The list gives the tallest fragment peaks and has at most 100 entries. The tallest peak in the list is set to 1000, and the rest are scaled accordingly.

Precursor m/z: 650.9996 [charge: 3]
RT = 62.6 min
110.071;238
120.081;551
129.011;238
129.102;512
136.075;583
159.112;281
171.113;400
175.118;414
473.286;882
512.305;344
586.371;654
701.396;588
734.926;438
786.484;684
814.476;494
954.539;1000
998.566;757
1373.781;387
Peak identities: {"175.118": "y1", "473.286": "y4", "586.371": "y5", "786.484": "y7", "998.566": "y9", "120.081": "immonium F"}
Peptide: KPQM(ox)FSM(ox)APDSLLLQGR (prob. 0.90)
PTMs: oxidation on M4 and oxidation on M7 | Formula: C84H139N23O26S2 | Calculated monoisotopic mass: 1949.9703 Da | Precursor mass error: +3.4 ppm | Matched intensity: 42% | Bond coverage: 5 of 16 | Neutral mass: 1949.977 Da | Order taken from the database: K1-A8, P9-D10, S11-L12, L14-G16

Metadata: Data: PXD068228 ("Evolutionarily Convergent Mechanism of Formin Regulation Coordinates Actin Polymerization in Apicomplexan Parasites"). The biological source of the sample is Toxoplasma gondii ME49. Sample details: strain: ME49; extract: in-gel tryptic digest. The enzyme used for digestion was trypsin. Instrument = Orbitrap Eclipse.